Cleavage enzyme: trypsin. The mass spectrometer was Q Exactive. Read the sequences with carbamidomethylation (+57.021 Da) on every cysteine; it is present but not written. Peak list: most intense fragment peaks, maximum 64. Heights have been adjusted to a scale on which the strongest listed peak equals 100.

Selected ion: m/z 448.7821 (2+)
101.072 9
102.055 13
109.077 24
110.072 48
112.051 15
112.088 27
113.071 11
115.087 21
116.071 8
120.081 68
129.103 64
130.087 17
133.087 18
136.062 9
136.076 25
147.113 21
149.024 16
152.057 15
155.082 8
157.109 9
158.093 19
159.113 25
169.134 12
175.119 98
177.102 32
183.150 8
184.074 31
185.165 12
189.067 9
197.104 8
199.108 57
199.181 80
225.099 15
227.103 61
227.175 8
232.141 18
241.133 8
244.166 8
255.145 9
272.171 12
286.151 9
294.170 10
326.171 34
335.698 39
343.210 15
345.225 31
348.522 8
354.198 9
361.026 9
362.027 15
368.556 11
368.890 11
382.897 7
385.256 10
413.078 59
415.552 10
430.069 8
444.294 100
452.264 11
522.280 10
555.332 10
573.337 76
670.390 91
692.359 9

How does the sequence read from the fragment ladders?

The precursor appears at m/z 448.7821 with charge 2+; its neutral mass is 895.550 Da.

Beginning at water plus a proton (19.018), read the y ions from the C-terminus:
y1 175.119: +156.101 = R
y2 232.141: +57.022 = G
y3 345.225: +113.084 = L/I
y4 444.294: +99.069 = V
y5 573.337: +129.043 = E
y6 670.390: +97.053 = P
How far from the last y ion to MH+? 226.17 = a mass that would fit L/I + L/I

Reading, N- to C-terminus: [226.17 Da]PEVLGR (unresolved stretches are given as masses). I and L are not distinguished.

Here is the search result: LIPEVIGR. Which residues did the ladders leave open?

226.17: LI, 226.168 by calculation
Peptide mass: 895.549 Da (calculated).

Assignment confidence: 0.99
Annotated peaks: 175.12 is y1+, 232.14 is y2+, 345.23 is y3+, 444.29 is y4+, 573.34 is y5+, 670.39 is y6+, 335.70 is y6++, 227.18 is b2+, 157.11 is y1-H2O+, 158.09 is y1-NH3+, 555.33 is y5-H2O+, 199.18 is a2+, 326.17 is internal-PEV, 102.06 is imm(E), 112.09 is imm(R-NH3)